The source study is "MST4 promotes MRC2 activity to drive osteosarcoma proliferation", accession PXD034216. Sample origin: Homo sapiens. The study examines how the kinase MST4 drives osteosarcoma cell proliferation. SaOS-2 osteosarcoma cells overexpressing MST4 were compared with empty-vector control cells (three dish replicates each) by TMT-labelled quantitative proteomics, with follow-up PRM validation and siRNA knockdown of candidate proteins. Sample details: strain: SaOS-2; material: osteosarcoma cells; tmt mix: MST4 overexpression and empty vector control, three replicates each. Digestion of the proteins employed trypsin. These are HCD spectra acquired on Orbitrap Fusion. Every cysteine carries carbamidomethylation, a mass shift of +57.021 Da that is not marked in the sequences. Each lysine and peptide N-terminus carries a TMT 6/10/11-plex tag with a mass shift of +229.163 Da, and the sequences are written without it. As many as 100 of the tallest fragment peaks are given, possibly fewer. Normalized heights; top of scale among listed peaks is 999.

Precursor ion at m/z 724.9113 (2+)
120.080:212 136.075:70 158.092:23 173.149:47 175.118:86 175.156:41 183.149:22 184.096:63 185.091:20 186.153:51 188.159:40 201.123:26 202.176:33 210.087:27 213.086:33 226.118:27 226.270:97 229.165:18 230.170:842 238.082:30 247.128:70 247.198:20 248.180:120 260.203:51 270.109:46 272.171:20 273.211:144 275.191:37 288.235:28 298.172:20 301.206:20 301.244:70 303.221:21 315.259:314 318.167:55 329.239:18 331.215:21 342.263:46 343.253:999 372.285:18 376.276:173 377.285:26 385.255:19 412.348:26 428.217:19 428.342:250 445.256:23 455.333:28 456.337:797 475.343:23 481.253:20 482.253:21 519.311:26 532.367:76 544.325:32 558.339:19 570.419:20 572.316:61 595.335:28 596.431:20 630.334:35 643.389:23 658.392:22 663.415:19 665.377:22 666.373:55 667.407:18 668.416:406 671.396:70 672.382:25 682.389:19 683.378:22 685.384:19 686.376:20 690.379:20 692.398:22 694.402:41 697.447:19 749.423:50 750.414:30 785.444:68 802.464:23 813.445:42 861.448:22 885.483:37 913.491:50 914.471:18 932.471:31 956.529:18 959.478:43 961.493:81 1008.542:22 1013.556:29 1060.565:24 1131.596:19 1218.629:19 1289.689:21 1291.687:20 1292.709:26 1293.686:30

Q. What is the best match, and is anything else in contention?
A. LELDGGQMK, 0.85; or another sequence or form, 0.15

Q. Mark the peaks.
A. 230.170 [whole tag]; 315.259 [a1]; 343.253 [b1]; 376.276 [y1]; 682.389 [b4-H2O]; 692.398 [y4]; 749.423 [y5]